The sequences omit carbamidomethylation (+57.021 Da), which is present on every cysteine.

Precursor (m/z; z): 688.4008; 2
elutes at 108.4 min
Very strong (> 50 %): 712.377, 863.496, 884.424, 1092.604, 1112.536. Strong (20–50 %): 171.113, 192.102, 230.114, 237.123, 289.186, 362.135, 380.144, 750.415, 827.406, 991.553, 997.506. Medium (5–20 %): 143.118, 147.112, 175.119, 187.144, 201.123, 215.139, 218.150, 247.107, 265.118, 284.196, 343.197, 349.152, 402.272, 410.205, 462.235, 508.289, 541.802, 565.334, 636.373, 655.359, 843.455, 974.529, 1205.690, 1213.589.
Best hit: VAITQLNAYIAAK
Confidence: near certain, 99%
Close rivals: none
Calculated monoisotopic mass: 1374.7871 Da
Explained intensity: 42%
Cleavages seen: 11 of 12
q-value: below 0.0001
Species: Bdellovibrio bacteriovorus
Measured neutral mass: 1374.787 Da
Peak labels: {"y8": 863.496, "y10": 1092.604, "b2": 171.113, "y7": 750.415, "y9": 991.553, "y3": 289.186, "y4": 402.272, "a2": 143.118, "y5": 565.334, "y6": 636.373, "b3": 284.196, "y2-NH3": 201.123, "b9": 974.529, "y2": 218.150, "y11": 1205.690, "internal NAY": 349.152, "y1": 147.112, "internal LNAY": 462.235, "internal ITQ": 343.197}
Looks chimeric with: YTDLGDGFAYVR, 2+, precursor 688.83. Ions: y1 175.119, b2 265.118, b3 380.144, y4 508.289, y5 655.359, y6 712.377, y7 827.406, y8 884.424, y9 997.506, y10 1112.536, y11 1213.589

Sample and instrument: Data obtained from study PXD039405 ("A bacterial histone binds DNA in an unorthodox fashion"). The sample: organism: Bdellovibrio bacteriovorus; material: cells; extract: whole cell extract; method: Q Exactive, HCD, 120 min gradient. The sample was digested using trypsin. Precursor fragmentation: HCD.